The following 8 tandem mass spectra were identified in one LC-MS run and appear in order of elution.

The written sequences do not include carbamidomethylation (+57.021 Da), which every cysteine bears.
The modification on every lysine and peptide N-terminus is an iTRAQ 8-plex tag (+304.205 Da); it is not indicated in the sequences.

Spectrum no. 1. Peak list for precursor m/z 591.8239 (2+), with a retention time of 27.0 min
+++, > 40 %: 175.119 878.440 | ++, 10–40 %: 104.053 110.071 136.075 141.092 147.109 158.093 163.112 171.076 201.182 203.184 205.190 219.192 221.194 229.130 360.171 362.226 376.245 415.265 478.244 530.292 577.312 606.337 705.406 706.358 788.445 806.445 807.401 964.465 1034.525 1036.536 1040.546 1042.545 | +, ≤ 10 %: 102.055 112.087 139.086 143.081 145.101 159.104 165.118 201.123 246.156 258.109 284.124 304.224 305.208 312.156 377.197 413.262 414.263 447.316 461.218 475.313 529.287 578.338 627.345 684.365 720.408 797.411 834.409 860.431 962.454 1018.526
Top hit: ATEVTMAR [0.99]
Peak assignments: 175.119 (y1), 246.156 (y2), 377.197 (y3), 478.244 (y4), 577.312 (y5), 706.358 (y6), 807.401 (y7), 376.245 (b1), 606.337 (b3), 705.406 (b4), 806.445 (b5), 158.093 (y1-17), 229.130 (y2-17), 360.171 (y3-17), 461.218 (y4-17), 788.445 (b5-18), 578.338 (a3), 102.055 (Imm-E), 104.053 (Imm-M), 112.087 (Imm-R-17)

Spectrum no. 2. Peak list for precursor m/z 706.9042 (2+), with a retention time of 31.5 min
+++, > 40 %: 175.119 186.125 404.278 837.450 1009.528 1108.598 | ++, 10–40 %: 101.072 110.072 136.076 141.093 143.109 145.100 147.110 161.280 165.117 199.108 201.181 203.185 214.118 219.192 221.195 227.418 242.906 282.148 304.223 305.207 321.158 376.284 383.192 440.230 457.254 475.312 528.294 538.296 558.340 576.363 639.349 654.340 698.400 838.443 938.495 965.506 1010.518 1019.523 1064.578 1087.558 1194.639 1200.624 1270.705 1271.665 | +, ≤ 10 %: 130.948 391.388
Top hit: VATPTTTVYR [0.98]
Peak assignments: 175.119 (y1), 538.296 (y4), 639.349 (y5), 837.450 (y7), 938.495 (y8), 1009.528 (y9), 404.278 (b1), 475.312 (b2), 576.363 (b3), 321.158 (y2-17), 376.284 (a1), 698.400 (p-17^2), 136.076 (Imm-Y)

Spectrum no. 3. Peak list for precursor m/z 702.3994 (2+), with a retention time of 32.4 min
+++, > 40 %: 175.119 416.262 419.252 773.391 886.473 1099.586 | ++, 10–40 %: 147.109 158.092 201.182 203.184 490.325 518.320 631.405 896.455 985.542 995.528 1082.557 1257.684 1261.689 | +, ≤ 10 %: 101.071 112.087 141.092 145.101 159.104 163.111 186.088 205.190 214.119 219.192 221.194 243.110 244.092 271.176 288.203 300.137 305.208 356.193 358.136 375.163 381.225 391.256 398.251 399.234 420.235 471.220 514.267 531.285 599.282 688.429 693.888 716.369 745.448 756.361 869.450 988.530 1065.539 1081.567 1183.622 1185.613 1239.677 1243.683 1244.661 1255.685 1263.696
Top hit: NVLGGQDQLR [0.99]
Peak assignments: 175.119 (y1), 288.203 (y2), 416.262 (y3), 531.285 (y4), 716.369 (y6), 773.391 (y7), 886.473 (y8), 985.542 (y9), 419.252 (b1), 518.320 (b2), 631.405 (b3), 688.429 (b4), 745.448 (b5), 988.530 (b7), 158.092 (y1-17), 271.176 (y2-17), 398.251 (y3-18), 399.234 (y3-17), 514.267 (y4-17), 756.361 (y7-17), 869.450 (y8-17), 391.256 (a1), 490.325 (a2), 693.888 (p-17^2), 186.088 (int(GQ)), 243.110 (int(GGQ)), 244.092 (int(QD)), 356.193 (int(LGGQ)), 358.136 (int(GGQD)), 101.071 (Imm-Q), 112.087 (Imm-R-17)

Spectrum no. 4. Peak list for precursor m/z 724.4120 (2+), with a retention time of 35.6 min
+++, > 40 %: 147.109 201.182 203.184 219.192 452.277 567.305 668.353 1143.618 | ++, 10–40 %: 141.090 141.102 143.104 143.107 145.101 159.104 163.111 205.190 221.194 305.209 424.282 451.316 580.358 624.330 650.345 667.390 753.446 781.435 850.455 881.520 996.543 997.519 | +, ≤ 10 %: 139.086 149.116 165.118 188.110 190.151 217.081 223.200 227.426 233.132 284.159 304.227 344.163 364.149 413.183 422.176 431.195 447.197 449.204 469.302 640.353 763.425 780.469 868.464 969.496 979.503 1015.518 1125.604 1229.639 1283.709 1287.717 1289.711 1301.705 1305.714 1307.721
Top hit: FDTISEK [0.99]
Peak assignments: 451.316 (y1), 580.358 (y2), 667.390 (y3), 780.469 (y4), 881.520 (y5), 996.543 (y6), 452.277 (b1), 567.305 (b2), 668.353 (b3), 781.435 (b4), 868.464 (b5), 997.519 (b6), 650.345 (b3-18), 763.425 (b4-18), 850.455 (b5-18), 979.503 (b6-18), 424.282 (a1), 640.353 (a3), 305.209 (cleaved tag)

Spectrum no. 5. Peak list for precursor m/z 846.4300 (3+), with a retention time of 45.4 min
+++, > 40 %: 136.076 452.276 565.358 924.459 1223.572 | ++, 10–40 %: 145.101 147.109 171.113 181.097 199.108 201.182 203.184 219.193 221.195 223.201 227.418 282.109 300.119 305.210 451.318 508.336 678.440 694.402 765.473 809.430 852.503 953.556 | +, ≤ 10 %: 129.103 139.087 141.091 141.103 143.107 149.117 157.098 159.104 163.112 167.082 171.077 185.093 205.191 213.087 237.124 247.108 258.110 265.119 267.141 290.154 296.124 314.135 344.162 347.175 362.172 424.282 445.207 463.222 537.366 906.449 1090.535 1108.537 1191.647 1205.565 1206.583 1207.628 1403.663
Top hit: FLEDDPSDPTYTSSLGGK [0.99]
Peak assignments: 451.318 (y1), 508.336 (y2), 678.440 (y4), 765.473 (y5), 852.503 (y6), 953.556 (y7), 452.276 (b1), 565.358 (b2), 694.402 (b3), 809.430 (b4), 924.459 (b5), 1108.537 (b7), 1223.572 (b8), 906.449 (b5-18), 1090.535 (b7-18), 1205.565 (b8-18), 1403.663 (b10-18), 424.282 (a1), 537.366 (a2), 171.113 (int(LG)), 181.097 (int(PT-18)), 199.108 (int(PT)), 213.087 (int(DP)), 282.109 (int(DPS-18)), 296.124 (int(DPT-18)), 300.119 (int(DPS)), 314.135 (int(DPT)), 136.076 (Imm-Y), 305.210 (cleaved tag)

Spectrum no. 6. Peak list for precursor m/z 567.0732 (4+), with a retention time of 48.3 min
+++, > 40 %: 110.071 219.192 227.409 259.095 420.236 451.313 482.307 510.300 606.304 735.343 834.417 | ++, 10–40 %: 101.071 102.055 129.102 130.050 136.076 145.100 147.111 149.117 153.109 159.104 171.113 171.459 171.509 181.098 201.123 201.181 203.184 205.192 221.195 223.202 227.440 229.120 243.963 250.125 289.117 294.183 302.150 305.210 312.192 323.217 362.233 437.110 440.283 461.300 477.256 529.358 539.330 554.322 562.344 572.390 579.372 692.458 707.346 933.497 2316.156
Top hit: DGEEVVESPTLLLQK [0.99]
Peak assignments: 451.313 (y1), 579.372 (y2), 692.458 (y3), 420.236 (b1), 477.256 (b2), 606.304 (b3), 735.343 (b4), 834.417 (b5), 933.497 (b6), 562.344 (y2-17), 707.346 (a4), 312.192 (int(PTL)), 101.071 (Imm-Q), 102.055 (Imm-E), 305.210 (cleaved tag)

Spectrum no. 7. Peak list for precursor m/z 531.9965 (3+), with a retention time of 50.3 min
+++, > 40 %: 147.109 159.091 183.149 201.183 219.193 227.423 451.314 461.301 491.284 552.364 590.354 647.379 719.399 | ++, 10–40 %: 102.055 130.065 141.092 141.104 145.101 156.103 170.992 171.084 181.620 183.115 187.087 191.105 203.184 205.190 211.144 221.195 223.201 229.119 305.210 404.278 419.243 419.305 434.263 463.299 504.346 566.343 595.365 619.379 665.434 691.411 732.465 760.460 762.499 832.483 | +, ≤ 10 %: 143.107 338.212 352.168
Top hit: WVELPITK [0.98]
Peak assignments: 451.314 (y1), 552.364 (y2), 762.499 (y4), 491.284 (b1), 590.354 (b2), 719.399 (b3), 832.483 (b4), 463.299 (a1), 691.411 (a3), 102.055 (Imm-E), 159.091 (Imm-W), 305.210 (cleaved tag)

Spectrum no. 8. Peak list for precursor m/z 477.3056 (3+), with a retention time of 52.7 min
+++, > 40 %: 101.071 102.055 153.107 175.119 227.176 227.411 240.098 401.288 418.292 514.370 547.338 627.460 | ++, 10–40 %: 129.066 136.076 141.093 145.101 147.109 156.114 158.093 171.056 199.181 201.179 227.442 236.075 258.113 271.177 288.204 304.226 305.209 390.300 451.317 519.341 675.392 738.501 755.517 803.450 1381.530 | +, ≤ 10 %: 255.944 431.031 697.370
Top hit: LEQQLLILR [0.99]
Peak assignments: 175.119 (y1), 288.204 (y2), 401.288 (y3), 514.370 (y4), 627.460 (y5), 755.517 (y6), 418.292 (b1), 547.338 (b2), 675.392 (b3), 803.450 (b4), 158.093 (y1-17), 271.177 (y2-17), 738.501 (y6-17), 390.300 (a1), 519.341 (a2), 199.181 (int(LL-28)), 227.176 (int(LL)), 101.071 (Imm-Q), 102.055 (Imm-E)

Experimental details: The biological material was derived from Capra hircus. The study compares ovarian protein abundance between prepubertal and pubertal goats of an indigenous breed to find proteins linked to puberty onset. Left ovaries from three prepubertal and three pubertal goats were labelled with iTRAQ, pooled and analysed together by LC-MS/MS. Sample details: strain: Anhui white goat; material: ovary; itraq mix: prepubertal and pubertal ovaries. Peptides were generated by digestion with trypsin. Tandem mass spectra were obtained on Q Exactive HF.